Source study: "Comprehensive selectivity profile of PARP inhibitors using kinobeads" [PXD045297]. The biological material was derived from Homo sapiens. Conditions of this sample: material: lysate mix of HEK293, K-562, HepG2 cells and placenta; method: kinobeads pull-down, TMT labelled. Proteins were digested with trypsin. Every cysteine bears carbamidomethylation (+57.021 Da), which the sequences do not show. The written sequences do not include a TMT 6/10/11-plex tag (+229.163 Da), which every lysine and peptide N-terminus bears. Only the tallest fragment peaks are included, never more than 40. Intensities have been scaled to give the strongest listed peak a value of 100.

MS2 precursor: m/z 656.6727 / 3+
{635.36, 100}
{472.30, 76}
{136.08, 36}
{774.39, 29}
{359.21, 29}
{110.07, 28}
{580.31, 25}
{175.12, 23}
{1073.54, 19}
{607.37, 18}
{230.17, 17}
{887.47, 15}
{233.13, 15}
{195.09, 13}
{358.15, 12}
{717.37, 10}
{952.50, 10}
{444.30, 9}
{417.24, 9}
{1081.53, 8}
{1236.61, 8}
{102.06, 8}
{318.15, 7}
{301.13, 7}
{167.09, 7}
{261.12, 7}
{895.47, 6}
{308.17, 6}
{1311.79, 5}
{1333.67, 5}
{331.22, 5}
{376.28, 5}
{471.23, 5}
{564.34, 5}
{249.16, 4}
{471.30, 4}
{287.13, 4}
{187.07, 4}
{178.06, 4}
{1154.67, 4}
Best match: ELYPYGELGHYLER
Reliability: 99%
Elemental formula: C89[13C]4H135N20[15N]O26
Error: -1.5 ppm
Matched intensity: 95%
Backbone bonds with an ion: 12 of 13
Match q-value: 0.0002
Protein match: Protein-tyrosine kinase 2-beta (PTK2B, Q14289)
Protein's organism: Homo sapiens
Neutral mass: 1966.996 Da
Annotation:
635.36	b(3)
472.30	b(2)
136.08	Imm-Y
774.39	y(6)
359.21	b(1)
110.07	Imm-H
580.31	y(4)
175.12	y(1)
1073.54	y(9)
607.37	a(3)
230.17	cleaved tag
887.47	y(7)
233.13	internal YP-CO
195.09	internal GH
358.15	internal GHY
717.37	y(5)
952.50	b(6)
444.30	a(2)
417.24	y(3)
1081.53	b(7)
1236.61	y(10)
102.06	Imm-E
318.15	internal PYG
301.13	internal HY
167.09	internal GH-CO
261.12	internal YP
895.47	b(5)
308.17	internal LGH
1333.67	y(11)
331.22	a(1)
471.23	internal LGHY
287.13	y(2)-NH3
187.07	internal GE